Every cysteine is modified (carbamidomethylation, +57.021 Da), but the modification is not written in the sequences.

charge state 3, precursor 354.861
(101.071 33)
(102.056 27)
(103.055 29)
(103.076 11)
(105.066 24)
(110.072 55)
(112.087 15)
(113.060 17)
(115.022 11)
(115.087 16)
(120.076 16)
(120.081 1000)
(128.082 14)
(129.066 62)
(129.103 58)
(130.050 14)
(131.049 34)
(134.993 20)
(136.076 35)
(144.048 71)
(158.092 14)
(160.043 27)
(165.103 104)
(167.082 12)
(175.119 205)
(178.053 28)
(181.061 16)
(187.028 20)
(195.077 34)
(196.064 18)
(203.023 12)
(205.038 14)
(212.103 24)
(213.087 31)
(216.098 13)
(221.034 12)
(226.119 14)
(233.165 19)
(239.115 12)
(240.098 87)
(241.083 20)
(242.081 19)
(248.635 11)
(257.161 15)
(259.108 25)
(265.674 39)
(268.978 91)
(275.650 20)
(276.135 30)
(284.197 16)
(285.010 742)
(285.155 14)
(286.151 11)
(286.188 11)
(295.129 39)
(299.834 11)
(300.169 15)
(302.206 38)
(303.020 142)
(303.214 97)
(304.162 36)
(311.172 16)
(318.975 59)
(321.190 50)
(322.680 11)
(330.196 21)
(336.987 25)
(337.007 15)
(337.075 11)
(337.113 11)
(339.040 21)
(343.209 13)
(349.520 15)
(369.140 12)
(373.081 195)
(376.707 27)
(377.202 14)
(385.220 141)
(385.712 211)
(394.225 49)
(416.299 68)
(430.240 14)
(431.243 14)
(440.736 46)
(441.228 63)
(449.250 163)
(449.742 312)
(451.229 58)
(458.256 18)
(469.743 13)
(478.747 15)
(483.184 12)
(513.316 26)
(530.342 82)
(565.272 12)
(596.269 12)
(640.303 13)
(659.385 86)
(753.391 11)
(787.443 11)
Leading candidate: FQQENLKR
Confidence in the match: almost certain, 99%
Other candidates: nothing close
PTMs: none
Elemental formula: C46H75N15O14
Monoisotopic mass: 1061.5618 Da
Matched intensity: 48%
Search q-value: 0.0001
From protein: Phosphoinositide 3-kinase adapter protein 1 (PIK3AP1, Q6ZUJ8)
Species: Homo sapiens
Order not fixed by the main ion series: none
Ions assigned: 175.119 (y1), 303.214 (y2), 416.299 (y3), 530.342 (y4), 265.674 (y4 2+), 659.385 (y5), 330.196 (y5 2+), 787.443 (y6), 394.225 (y6 2+), 458.256 (y7 2+), 276.135 (b2), 158.092 (y1-NH3), 286.188 (y2-NH3), 513.316 (y4-NH3), 257.161 (y4-NH3 2+), 321.190 (y5-H2O 2+), 385.220 (y6-H2O 2+), 385.712 (y6-NH3 2+), 449.250 (y7-H2O 2+), 449.742 (y7-NH3 2+), 259.108 (b2-NH3), 101.071 (imm Q), 102.056 (imm E), 112.087 (imm R-NH3), 120.081 (imm F)

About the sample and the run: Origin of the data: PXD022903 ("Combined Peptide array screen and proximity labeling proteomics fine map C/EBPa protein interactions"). The sample is from Homo sapiens. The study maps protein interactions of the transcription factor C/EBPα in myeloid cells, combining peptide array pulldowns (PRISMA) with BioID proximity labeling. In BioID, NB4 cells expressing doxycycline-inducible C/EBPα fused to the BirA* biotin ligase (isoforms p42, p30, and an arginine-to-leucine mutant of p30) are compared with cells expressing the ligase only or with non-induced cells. Sample conditions: strain: NB4; material: cells; extract: neutravidin pulldown of biotinylated proteins; method: BioID, label-free DDA, Q Exactive HF-X. Proteolytic enzyme: trypsin. Fragmentation mode: HCD.